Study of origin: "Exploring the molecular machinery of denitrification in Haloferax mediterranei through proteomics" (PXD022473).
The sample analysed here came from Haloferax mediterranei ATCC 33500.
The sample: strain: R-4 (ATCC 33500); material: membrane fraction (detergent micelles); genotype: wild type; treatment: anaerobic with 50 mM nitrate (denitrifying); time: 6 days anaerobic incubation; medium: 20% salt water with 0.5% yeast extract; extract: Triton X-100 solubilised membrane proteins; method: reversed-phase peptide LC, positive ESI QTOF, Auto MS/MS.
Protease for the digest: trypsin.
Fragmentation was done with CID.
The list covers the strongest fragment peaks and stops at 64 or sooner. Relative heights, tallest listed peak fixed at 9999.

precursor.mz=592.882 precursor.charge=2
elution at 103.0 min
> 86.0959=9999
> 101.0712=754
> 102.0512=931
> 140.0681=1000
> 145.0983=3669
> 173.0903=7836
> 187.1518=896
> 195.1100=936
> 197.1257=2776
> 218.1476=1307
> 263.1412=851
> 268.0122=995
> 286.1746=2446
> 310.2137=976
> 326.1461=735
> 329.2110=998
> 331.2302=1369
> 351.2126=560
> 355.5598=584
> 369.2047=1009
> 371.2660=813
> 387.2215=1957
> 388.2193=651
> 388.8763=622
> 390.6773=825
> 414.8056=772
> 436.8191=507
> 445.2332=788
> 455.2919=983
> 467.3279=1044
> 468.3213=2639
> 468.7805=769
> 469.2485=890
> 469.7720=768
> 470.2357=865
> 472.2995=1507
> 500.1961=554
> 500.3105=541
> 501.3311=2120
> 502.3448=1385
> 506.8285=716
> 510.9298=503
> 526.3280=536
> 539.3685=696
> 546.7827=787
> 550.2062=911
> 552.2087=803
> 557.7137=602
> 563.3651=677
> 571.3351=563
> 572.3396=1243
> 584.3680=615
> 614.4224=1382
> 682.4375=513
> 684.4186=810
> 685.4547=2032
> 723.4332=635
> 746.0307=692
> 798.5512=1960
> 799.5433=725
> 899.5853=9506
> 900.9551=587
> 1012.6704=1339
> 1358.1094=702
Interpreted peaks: 218.1476 y2, 331.2302 y3, 501.3311 y5, 614.4224 y6, 685.4547 y7, 798.5512 y8, 899.5853 y9, 1012.6704 y10, 506.8285 y10++, 173.0903 b2, 286.1746 b3, 387.2215 b4, 500.3105 b5, 571.3351 b6, 684.4186 b7, 369.2047 b4-H2O, 723.4332 b8-H2O, 145.0983 a2, 584.3680 p-NH3++, 86.0959 L/I immonium
Leading candidate: TAITLALGLLAK 99%
Modifications: none
Elemental formula: C55H101N13O15
Explained intensity: 57%
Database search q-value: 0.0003
Measured neutral mass: 1183.749 Da